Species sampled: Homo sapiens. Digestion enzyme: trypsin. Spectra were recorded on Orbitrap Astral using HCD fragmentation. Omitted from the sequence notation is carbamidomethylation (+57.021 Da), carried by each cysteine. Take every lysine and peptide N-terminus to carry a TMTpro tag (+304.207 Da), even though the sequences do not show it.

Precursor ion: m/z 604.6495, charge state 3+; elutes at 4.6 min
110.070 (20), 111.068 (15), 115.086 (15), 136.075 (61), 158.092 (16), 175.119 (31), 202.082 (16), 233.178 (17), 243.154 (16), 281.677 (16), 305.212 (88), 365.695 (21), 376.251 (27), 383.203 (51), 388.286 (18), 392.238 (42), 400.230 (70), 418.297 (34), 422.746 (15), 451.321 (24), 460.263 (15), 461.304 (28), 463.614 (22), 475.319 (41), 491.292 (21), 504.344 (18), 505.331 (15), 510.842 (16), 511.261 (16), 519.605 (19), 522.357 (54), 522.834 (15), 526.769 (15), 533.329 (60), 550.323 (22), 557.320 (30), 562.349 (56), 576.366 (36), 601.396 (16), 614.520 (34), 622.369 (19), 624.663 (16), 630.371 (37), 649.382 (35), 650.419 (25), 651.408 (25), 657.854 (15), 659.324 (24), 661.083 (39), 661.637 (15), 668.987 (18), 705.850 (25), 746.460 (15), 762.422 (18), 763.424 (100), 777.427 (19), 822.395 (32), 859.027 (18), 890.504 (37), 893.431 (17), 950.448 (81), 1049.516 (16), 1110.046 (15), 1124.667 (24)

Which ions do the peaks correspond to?
mz,ion
175.12,y1 +R
400.23,y4 +PGA
659.32,y6 +MQ
822.40,y7 +Y
893.43,y8 +A
950.45,y9 +G
1049.52,y10 +V
376.25,b1 +A
475.32,b2 +V
562.35,b3 +S
649.38,b4 +S
763.42,b5 +N
158.09,y1-NH3
383.20,y4-NH3
511.26,y5-NH3
136.08,immonium Y
305.21,tag ion

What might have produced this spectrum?
AVSSNVGAYMQPGAR
ID confidence: almost certain